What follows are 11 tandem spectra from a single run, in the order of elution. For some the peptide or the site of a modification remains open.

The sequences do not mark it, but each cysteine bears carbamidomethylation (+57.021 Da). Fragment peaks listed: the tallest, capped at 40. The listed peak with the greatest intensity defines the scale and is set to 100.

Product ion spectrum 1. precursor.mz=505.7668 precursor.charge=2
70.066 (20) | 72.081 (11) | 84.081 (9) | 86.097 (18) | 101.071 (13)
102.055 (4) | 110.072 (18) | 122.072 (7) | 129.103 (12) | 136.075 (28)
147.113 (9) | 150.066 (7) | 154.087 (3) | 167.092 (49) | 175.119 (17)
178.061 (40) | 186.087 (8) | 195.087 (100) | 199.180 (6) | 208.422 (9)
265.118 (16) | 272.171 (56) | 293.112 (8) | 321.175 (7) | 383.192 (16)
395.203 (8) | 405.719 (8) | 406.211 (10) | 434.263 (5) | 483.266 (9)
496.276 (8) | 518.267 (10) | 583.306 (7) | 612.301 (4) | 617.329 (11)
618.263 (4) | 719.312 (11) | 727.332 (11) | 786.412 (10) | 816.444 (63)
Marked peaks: y1 (147.113), y3 (321.175), y4 (434.263), y8 (816.444), b2 (195.087), y1-H2O (129.103), a2 (167.092), PGVE internal (383.192), PGVEI internal (496.276), PGVEIS internal (583.306), immonium P (70.066), immonium V (72.081), immonium K-NH3 (84.081), immonium L/I (86.097), immonium E (102.055), immonium H (110.072)
Ranking:
  GHPGVEISSK (prob. 0.90)
Taxon: Amycolatopsis mediterranei

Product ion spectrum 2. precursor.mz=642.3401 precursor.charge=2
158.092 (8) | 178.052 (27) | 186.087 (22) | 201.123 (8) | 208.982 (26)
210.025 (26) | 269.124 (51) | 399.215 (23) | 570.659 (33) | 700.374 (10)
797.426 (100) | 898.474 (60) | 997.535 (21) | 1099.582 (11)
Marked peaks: y7 (700.374), y8 (797.426), y8++ (399.215), y9 (898.474), y10 (997.535), b2 (186.087), b3-H2O (269.124), a2 (158.092), TV internal (201.123)
Ranking:
  NATVTPPNSAVGR (prob. 0.90)
Taxon: Amycolatopsis mediterranei

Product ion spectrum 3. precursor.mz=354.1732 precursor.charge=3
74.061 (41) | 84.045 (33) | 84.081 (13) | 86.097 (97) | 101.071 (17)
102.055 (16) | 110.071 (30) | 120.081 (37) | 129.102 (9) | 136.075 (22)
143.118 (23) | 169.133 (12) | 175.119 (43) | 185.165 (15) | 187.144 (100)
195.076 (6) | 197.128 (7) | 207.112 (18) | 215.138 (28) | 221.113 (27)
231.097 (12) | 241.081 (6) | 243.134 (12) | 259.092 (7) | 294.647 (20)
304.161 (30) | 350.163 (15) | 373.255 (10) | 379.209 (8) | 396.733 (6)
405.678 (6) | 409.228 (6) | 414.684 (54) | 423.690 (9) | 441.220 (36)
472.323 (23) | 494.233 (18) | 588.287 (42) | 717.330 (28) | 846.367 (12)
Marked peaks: y1 (175.119), y2 (304.161), y3 (441.220), y3++ (221.113), y4 (588.287), y4++ (294.647), y5 (717.330), y6 (846.367), y6++ (423.690), b2 (215.138), y5-H2O++ (350.163), y6-H2O++ (414.684), b2-H2O (197.128), a1 (74.061), a2 (187.144), EE-CO internal (231.097), EE-H2O internal (241.081), LE internal (243.134), EE internal (259.092), immonium E-H2O (84.045), immonium L/I (86.097), immonium E (102.055), immonium H (110.071), immonium F (120.081)
Ranking:
  TLEEFHER (prob. 0.99)
Taxon: Amycolatopsis mediterranei

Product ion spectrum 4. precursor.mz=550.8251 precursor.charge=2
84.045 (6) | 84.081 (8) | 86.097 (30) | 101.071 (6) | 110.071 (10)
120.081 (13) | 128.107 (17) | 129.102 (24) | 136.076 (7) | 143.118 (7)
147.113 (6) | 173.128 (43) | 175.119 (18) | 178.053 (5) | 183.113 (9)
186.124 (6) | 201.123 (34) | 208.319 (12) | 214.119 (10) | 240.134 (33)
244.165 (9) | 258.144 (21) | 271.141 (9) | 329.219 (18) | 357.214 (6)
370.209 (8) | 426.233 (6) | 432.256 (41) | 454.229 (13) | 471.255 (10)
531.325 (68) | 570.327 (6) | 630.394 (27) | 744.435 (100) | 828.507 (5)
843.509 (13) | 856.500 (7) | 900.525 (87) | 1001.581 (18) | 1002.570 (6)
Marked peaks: y1 (175.119), y4 (432.256), y5 (531.325), y6 (630.394), y7 (744.435), y8 (843.509), y9 (900.525), y10 (1001.581), b2 (201.123), b3 (258.144), b4 (357.214), b5 (471.255), b6 (570.327), b2-H2O (183.113), b3-H2O (240.134), b5-NH3 (454.229), a2 (173.128), a4 (329.219), VN-CO internal (186.124), VN internal (214.119), GVN internal (271.141), GVNV internal (370.209), immonium L/I (86.097)
Ranking:
  VTGVNVVGLSR (prob. 0.99)
Taxon: Amycolatopsis mediterranei

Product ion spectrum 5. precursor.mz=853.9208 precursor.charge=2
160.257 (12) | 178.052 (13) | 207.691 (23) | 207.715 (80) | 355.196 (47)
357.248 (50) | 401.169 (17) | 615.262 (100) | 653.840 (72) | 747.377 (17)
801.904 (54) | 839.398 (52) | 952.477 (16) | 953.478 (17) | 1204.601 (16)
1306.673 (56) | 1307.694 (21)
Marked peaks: y6 (839.398), y7 (952.477), y10 (1306.673), y10++ (653.840), b4 (401.169), PEK internal (355.196), y7 13C (953.478)
Ranking:
  VDGEPEKLSWEVYR (prob. 0.60)

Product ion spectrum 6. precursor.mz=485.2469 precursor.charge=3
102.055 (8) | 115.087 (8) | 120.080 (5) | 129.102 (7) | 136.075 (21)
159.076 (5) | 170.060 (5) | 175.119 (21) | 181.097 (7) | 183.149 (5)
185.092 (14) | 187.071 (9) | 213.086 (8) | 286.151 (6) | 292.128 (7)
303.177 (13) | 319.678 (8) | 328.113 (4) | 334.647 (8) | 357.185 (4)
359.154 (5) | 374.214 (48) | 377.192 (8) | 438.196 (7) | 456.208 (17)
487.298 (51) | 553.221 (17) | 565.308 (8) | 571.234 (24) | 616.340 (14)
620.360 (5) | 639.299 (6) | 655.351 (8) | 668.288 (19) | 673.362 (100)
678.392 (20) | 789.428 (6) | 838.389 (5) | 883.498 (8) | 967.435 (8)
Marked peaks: y1 (175.119), y2 (303.177), y3 (374.214), y4 (487.298), y5 (616.340), y6 (673.362), y8 (883.498), b2 (213.086), b3 (328.113), b4 (456.208), b5 (571.234), b6 (668.288), b6++ (334.647), b8 (838.389), b9 (967.435), y2-NH3 (286.151), y3-NH3 (357.185), y6-H2O (655.351), b4-H2O (438.196), b5-H2O (553.221), a2 (185.092), GE-CO internal (159.076), GE internal (187.071), DKD internal (359.154), immonium E (102.055)
Ranking:
  DPDKDPLGELAQR (prob. 0.99)
Taxon: Amycolatopsis mediterranei

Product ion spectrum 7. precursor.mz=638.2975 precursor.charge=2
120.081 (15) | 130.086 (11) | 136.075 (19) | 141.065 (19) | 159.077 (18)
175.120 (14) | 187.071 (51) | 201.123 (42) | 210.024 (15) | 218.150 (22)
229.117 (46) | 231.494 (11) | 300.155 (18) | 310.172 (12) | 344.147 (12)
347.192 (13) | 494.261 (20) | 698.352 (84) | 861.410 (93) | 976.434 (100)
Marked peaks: y2 (218.150), y3 (347.192), y4 (494.261), y6 (698.352), y7 (861.410), y8 (976.434), b2 (187.071), b3 (300.155), y1-NH3 (130.086), y2-NH3 (201.123), a2 (159.077), DI internal (229.117), DID internal (344.147), immonium F (120.081), immonium Y (136.075)
Ranking:
  ADIDYGFFEAK (prob. 0.99)
Taxon: Amycolatopsis mediterranei

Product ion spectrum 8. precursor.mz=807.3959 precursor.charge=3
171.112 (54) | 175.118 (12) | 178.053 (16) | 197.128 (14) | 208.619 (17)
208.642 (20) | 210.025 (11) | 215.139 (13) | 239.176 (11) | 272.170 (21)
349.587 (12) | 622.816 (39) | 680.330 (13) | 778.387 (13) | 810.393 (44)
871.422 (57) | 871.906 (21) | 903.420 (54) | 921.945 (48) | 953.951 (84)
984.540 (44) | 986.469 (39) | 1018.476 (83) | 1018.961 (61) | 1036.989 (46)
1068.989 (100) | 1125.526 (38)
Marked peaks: y1 (175.118), y11++ (622.816), y12++ (680.330), y14++ (810.393), y16++ (903.420), y17++ (953.951), y18++ (1018.476), y19++ (1068.989), y20++ (1125.526), b2 (171.112), y14-CH4SO++ (778.387), y16-CH4SO++ (871.422), y17-CH4SO++ (921.945), y18-CH4SO++ (986.469), y19-CH4SO++ (1036.989), LT-H2O internal (197.128), LT internal (215.139)
Ranking:
  VALTETGEM[Oxidation]IDASDRLENLGNR (prob. 0.90)
Taxon: Amycolatopsis mediterranei

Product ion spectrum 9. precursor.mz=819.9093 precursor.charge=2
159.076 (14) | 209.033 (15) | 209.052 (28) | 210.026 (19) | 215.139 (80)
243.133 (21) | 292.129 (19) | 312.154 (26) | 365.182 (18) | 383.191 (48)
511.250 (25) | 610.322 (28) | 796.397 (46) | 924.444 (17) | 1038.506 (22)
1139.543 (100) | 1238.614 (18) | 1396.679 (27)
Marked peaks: y4 (511.250), y5 (610.322), y6 (796.397), y7 (924.444), y8 (1038.506), y9 (1139.543), y10 (1238.614), y12 (1396.679), b2 (243.133), b3-H2O (312.154), b4-H2O (383.191), a2 (215.139), SA internal (159.076)
Ranking:
  EISAVTNQWVNSYK (prob. 0.99)
Taxon: Amycolatopsis mediterranei

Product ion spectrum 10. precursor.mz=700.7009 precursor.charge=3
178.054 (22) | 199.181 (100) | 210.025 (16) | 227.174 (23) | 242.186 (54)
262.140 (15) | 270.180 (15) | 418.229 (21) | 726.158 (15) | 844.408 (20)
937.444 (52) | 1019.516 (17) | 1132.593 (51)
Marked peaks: y2 (262.140), y4 (418.229), y16++ (844.408), b2 (227.174), a2 (199.181), LGV internal (270.180)
Ranking:
  LLSVDAFGHCILGDALGVDK (prob. 0.60)

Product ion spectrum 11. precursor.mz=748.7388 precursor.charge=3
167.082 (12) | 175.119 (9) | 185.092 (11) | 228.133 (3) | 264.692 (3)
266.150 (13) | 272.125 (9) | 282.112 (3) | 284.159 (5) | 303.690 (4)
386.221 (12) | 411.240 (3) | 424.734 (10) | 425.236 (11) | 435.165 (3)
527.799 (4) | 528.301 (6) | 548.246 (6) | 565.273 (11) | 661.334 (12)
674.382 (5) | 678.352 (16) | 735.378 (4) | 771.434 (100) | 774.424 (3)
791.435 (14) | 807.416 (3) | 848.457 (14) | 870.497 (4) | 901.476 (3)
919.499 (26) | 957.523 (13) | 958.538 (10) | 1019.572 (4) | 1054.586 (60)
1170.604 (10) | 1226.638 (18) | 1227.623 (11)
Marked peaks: y1 (175.119), y6 (674.382), y7 (771.434), y7++ (386.221), y8 (870.497), y9 (957.523), y10 (1054.586), y10++ (527.799), y12 (1226.638), b5 (565.273), b6 (678.352), b7 (791.435), b8 (848.457), b8++ (424.734), b9 (919.499), b4-NH3 (435.165), b5-NH3 (548.246), b6-NH3 (661.334), b9-H2O (901.476), PS-H2O internal (167.082), PS internal (185.092), GAV internal (228.133), PSV-H2O internal (266.150), VGD internal (272.125), PSV internal (284.159)
Ranking:
  QHDAILLGAVGDPSVPSGILER (prob. 0.99)
Taxon: Amycolatopsis mediterranei

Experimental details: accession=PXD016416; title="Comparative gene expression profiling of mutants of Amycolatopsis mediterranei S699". The specimen is from Amycolatopsis mediterranei S699. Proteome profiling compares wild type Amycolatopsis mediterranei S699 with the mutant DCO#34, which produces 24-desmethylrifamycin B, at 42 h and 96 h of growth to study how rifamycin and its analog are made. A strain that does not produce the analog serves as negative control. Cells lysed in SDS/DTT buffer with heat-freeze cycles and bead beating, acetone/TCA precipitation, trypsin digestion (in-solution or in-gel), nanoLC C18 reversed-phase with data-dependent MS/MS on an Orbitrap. Recorded for this sample: material: cells. Enzymatic digestion was performed using trypsin. The experiment used Q Exactive as its mass spectrometer.